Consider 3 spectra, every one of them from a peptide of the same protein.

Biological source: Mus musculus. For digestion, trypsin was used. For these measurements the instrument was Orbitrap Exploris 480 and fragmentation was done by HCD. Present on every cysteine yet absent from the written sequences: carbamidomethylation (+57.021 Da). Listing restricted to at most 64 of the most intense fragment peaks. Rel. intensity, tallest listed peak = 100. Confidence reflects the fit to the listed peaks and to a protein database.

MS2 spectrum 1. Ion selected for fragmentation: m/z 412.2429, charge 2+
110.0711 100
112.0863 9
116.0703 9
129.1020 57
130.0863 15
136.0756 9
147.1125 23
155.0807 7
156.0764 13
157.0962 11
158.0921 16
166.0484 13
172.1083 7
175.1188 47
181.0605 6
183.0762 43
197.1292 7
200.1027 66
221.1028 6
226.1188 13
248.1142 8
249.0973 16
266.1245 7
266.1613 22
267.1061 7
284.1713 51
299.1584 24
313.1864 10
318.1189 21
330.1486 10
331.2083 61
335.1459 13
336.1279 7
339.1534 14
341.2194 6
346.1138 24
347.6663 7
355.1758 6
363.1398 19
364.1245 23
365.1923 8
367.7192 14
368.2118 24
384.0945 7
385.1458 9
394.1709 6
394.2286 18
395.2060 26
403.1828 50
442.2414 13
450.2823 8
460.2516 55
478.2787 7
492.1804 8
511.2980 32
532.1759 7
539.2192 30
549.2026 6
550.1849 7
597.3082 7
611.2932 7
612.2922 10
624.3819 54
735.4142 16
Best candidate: AQLVQHK - 85%
Identified fragments:
m/z 110.0711: H immonium
m/z 129.1020: y1-H2O+
m/z 130.0863: y1-NH3+
m/z 147.1125: y1+
m/z 172.1083: a2+
m/z 183.0762: b2-NH3+
m/z 200.1027: b2+
m/z 266.1613: y2-H2O+
m/z 284.1713: y2+
m/z 313.1864: b3+
m/z 341.2194: QLV internal
m/z 365.1923: VQH internal
m/z 368.2118: y6-NH3++
m/z 395.2060: y3-NH3+
m/z 478.2787: LVQH internal
m/z 511.2980: y4+
m/z 624.3819: y5+
m/z 735.4142: y6-NH3+

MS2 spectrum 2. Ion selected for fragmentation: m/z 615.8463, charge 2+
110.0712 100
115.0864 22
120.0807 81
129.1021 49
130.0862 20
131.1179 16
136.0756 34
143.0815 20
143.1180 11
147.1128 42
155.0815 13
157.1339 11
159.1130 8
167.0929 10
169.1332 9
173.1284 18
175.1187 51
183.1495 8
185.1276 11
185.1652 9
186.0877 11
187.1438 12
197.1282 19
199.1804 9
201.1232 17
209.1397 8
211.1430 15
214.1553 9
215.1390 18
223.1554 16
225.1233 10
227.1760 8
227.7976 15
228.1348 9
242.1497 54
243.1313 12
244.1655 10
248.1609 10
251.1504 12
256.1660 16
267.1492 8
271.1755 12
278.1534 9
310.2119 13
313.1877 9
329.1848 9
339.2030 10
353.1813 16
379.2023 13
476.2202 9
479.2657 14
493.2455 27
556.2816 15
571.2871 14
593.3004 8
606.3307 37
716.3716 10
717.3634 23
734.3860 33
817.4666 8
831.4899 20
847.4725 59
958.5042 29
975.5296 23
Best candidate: AALQLQLNTMK - 99%
Identified fragments:
m/z 115.0864: a2+
m/z 129.1021: y1-H2O+
m/z 130.0862: y1-NH3+
m/z 143.0815: b2+
m/z 147.1128: y1+
m/z 256.1660: b3+
m/z 278.1534: y2+
m/z 313.1877: ALQ internal
m/z 329.1848: LNT internal
m/z 379.2023: y3+
m/z 476.2202: y4-NH3+
m/z 479.2657: y8-H2O++
m/z 493.2455: y4+
m/z 606.3307: y5+
m/z 716.3716: y6-H2O+
m/z 717.3634: y6-NH3+
m/z 734.3860: y6+
m/z 847.4725: y7+
m/z 958.5042: y8-NH3+
m/z 975.5296: y8+

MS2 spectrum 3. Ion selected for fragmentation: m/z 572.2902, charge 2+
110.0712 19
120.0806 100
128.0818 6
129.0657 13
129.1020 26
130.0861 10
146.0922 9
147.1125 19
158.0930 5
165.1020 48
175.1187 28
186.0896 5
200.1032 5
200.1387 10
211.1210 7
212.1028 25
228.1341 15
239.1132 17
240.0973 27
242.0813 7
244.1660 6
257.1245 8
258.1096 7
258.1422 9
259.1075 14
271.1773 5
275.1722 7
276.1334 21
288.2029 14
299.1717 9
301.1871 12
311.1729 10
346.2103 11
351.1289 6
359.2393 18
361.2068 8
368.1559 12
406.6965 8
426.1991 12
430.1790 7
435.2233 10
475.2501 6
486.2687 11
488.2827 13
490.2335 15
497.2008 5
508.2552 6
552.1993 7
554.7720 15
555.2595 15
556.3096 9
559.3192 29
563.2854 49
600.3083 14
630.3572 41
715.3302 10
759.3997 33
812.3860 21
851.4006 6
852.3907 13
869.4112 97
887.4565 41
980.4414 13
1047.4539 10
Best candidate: QQQEAAEAIR - 99%
Identified fragments:
m/z 158.0930: y1-NH3+
m/z 175.1187: y1+
m/z 239.1132: b2-H2O+
m/z 240.0973: b2-NH3+
m/z 257.1245: b2+
m/z 271.1773: y2-NH3+
m/z 288.2029: y2+
m/z 359.2393: y3+
m/z 368.1559: b3-NH3+
m/z 435.2233: y8-H2O++
m/z 488.2827: y4+
m/z 497.2008: b4-NH3+
m/z 559.3192: y5+
m/z 563.2854: precursor-H2O++
m/z 630.3572: y6+
m/z 759.3997: y7+
m/z 887.4565: y8+
Probably co-isolated: FQGPDNGQGPK, charge 2, m/z 572.77; its peaks: y1+ 147.1125, y2+ 244.1660, b2+ 276.1334, y3+ 301.1871, y5+ 486.2687, y6+ 600.3083, y8+ 812.3860, y9+ 869.4112

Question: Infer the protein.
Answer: Dystonin (Dst, Q91ZU6).